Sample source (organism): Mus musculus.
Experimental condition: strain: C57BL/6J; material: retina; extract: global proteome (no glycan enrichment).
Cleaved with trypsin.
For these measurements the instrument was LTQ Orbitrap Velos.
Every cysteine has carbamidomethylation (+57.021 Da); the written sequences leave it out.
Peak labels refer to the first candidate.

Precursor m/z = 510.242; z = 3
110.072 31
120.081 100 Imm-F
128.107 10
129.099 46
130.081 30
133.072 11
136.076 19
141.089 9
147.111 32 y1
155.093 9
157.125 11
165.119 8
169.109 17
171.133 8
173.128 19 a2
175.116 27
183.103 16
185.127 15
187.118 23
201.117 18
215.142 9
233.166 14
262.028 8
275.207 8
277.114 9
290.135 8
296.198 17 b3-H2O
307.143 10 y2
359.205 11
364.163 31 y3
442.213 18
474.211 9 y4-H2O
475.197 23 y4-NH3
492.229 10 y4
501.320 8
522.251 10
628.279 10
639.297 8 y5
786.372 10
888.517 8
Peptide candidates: {"VTLFEGENFQGCK": 0.90}
PTMs: only the fixed ones
Bonds covered: 5 of 12
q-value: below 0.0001
Protein match: Beta-crystallin A2 (Cryba2, Q9JJV1)
Order not shown by the fragments: V1-N8